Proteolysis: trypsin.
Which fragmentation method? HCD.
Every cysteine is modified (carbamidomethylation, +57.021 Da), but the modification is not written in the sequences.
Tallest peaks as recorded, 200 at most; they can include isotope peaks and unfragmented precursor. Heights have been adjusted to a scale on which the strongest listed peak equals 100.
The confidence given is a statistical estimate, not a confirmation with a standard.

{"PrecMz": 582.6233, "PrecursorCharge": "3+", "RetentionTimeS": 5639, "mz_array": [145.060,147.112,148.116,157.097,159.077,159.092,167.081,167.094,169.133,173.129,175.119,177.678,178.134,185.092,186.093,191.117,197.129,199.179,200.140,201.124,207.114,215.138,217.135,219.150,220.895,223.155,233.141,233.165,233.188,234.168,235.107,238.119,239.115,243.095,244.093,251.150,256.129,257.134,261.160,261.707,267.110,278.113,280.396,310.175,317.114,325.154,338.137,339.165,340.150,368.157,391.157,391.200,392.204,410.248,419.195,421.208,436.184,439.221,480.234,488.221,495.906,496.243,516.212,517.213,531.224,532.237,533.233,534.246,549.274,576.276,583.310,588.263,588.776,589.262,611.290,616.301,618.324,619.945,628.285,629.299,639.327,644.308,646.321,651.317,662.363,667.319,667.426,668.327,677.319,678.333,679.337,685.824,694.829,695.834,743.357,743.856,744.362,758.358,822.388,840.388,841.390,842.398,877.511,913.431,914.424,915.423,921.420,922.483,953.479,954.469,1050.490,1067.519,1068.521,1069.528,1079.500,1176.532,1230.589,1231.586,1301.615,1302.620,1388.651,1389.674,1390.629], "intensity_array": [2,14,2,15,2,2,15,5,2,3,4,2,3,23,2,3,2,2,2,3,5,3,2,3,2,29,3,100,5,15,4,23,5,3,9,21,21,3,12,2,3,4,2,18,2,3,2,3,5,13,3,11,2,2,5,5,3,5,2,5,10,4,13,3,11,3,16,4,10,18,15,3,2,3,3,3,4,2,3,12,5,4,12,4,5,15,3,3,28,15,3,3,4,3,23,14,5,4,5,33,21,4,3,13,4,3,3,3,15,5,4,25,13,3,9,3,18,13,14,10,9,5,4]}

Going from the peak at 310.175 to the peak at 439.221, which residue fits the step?
Difference 129.046, in line with glutamate (E) (residue mass 129.043).

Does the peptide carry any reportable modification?
No reportable modification.

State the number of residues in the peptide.
Residue count: 14.

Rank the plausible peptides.
FIPSAYNLYTHEYK
Assignment confidence: 99%
Other candidates: none

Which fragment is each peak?
147.11 is y1, 148.12 is y1 iso1, 157.10 is int(PS-CO), 159.08 is int(SA), 167.08 is int(PS-H2O), 185.09 is int(PS), 207.11 is int(AY-CO), 233.17 is a2, 234.17 is a2 iso1, 235.11 is int(AY), 238.12 is int(PSA-H2O), 239.12 is int(TH), 256.13 is int(PSA), 257.13 is int(PSA) iso1, 261.16 is b2, 267.11 is int(HE), 278.11 is int(YN), 310.18 is y2, 339.17 is y5 2+, 368.16 is int(THE), 391.20 is int(YNL), 392.20 is int(YNL) iso1, 419.20 is int(PSAY), 421.21 is y3-H2O, 436.18 is int(SAYN), 439.22 is y3, 495.91 is y12 3+, 496.24 is y12 3+ iso1, 531.22 is int(YTHE), 533.23 is int(PSAYN), 576.28 is y4, 646.32 is int(PSAYNL), 651.32 is y10 2+, 677.32 is y5, 685.82 is y11-H2O 2+, 694.83 is y11 2+, 743.36 is y12 2+, 743.86 is y12 2+ iso1, 744.36 is y12 2+ iso2, 822.39 is y6-H2O, 840.39 is y6, 841.39 is y6 iso1, 842.40 is y6 iso2, 953.48 is y7, 1050.49 is y8-NH3, 1067.52 is y8, 1068.52 is y8 iso1, 1069.53 is y8 iso2, 1230.59 is y9, 1231.59 is y9 iso1, 1301.62 is y10, 1302.62 is y10 iso1, 1388.65 is y11